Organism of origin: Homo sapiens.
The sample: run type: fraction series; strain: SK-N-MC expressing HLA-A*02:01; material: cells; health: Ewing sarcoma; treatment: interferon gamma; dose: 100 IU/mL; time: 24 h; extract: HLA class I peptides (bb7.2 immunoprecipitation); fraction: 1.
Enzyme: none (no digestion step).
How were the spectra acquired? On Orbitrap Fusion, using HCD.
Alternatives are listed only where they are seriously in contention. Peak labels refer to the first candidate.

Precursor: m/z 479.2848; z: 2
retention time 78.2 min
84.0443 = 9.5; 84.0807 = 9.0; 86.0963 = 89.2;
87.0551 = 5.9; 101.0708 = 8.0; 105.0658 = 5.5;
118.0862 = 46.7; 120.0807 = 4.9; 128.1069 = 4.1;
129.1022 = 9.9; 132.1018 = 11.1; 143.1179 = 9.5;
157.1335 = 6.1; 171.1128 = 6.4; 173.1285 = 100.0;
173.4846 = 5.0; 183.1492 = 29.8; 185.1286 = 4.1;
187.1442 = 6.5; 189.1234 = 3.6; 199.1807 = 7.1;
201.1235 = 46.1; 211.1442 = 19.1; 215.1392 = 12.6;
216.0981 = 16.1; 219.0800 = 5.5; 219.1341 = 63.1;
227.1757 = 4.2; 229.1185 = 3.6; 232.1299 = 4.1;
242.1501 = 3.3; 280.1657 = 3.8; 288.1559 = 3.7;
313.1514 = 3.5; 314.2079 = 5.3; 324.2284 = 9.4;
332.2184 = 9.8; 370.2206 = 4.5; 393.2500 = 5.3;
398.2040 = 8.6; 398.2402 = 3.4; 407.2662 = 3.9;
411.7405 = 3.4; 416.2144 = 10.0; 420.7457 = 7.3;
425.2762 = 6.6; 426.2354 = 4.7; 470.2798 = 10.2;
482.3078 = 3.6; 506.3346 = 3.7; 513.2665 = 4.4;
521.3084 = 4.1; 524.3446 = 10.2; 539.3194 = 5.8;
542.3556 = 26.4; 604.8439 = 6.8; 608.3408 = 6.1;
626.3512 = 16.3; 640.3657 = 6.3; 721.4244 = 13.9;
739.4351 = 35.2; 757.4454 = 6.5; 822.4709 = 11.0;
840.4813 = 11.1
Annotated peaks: 84.0443 imm Q-NH3 | 86.0963 imm L/I | 101.0708 imm Q | 118.0862 y1 | 173.1285 a2 | 183.1492 int. PI-CO | 187.1442 int. LT-CO | 199.1807 int. IL-CO | 201.1235 b2 | 211.1442 int. PI | 215.1392 int. LT | 216.0981 int. SQ | 219.1341 y2 | 227.1757 int. IL | 288.1559 b3 | 313.1514 int. SQP | 314.2079 y3-H2O | 324.2284 int. PIL | 332.2184 y3 | 398.2040 b4-H2O | 416.2144 b4 | 425.2762 int. PILT | 426.2354 int. ISQP | 470.2798 parent-H2O++ | 513.2665 b5 | 524.3446 y5-H2O | 542.3556 y5 | 608.3408 b6-H2O | 626.3512 b6 | 721.4244 b7-H2O | 739.4351 b7 | 757.4454 y7 | 822.4709 b8-H2O | 840.4813 b8
Proposed sequence: SISQPILTV (secure)
Mods: none; Molecular formula: C43H76N10O14; Calculated mass: 956.5542 Da; Share of listed intensity explained: 80%; Cleavages seen: 7 of 8; Source protein: Nucleoprotein TPR (TPR, P12270); Position in protein: 1758-1766; Organism: Homo sapiens; Order not shown by the fragments: S1-I2